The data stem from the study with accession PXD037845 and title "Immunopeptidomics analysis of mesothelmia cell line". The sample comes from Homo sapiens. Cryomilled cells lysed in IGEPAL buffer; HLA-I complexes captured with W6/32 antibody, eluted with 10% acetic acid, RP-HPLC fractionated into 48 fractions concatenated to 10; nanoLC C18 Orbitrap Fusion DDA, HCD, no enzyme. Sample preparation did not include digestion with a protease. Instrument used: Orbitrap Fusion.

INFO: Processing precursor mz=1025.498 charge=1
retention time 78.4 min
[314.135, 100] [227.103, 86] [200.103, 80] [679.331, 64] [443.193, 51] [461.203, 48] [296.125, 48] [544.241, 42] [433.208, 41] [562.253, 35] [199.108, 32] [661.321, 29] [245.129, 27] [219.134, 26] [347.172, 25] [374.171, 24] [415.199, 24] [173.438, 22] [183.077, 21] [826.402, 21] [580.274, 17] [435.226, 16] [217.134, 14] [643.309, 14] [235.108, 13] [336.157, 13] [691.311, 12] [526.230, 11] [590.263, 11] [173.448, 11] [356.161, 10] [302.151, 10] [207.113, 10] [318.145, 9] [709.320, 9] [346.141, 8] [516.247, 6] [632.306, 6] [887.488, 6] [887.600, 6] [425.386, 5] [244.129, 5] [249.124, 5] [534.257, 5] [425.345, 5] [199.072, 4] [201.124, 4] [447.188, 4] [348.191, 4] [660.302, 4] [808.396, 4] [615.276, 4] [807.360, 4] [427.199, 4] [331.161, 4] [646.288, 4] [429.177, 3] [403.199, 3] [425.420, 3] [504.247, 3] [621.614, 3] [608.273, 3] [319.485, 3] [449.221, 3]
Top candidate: AQFPESFTV 0.98
Mods: none
Formula: C48H68N10O15
Bond coverage: 4 of 8
From protein: Probable E3 ubiquitin-protein ligase HERC1 (HERC1, Q15751)
Position in protein: 3944-3952
Species: Homo sapiens
Residues whose order the peaks leave open: A1-Q2, P4-S6, T8-V9
Assignments:
[314.135, 100][PES internal] [227.103, 86][unknown] [200.103, 80][b2] [679.331, 64][y6] [443.193, 51][unknown] [461.203, 48][FPES internal] [296.125, 48][PES-H2O internal] [544.241, 42][unknown] [433.208, 41][unknown] [562.253, 35][PESFT internal] [199.108, 32][unknown] [661.321, 29][y6-H2O] [245.129, 27][unknown] [219.134, 26][y2] [347.172, 25][b3] [374.171, 24][FPE internal] [415.199, 24][unknown] [173.438, 22][unknown] [183.077, 21][unknown] [826.402, 21][y7] [580.274, 17][unknown] [435.226, 16][y4-H2O] [217.134, 14][unknown] [643.309, 14][unknown] [235.108, 13][unknown] [336.157, 13][SFT internal] [691.311, 12][unknown] [526.230, 11][unknown] [590.263, 11][unknown] [173.448, 11][unknown] [356.161, 10][FPE-H2O internal] [302.151, 10][unknown] [207.113, 10][unknown] [318.145, 9][SFT-H2O internal] [709.320, 9][unknown] [346.141, 8][unknown] [516.247, 6][unknown] [632.306, 6][a6] [887.488, 6][unknown] [887.600, 6][unknown] [425.386, 5][unknown] [244.129, 5][unknown] [249.124, 5][unknown] [534.257, 5][unknown] [425.345, 5][unknown] [199.072, 4][unknown] [201.124, 4][y2-H2O] [447.188, 4][unknown] [348.191, 4][y3-H2O] [660.302, 4][b6] [808.396, 4][y7-H2O] [615.276, 4][unknown] [807.360, 4][unknown] [427.199, 4][b4-NH3] [331.161, 4][unknown] [646.288, 4][unknown] [429.177, 3][unknown] [403.199, 3][unknown] [425.420, 3][unknown] [504.247, 3][unknown] [621.614, 3][unknown] [608.273, 3][unknown] [319.485, 3][unknown] [449.221, 3][unknown]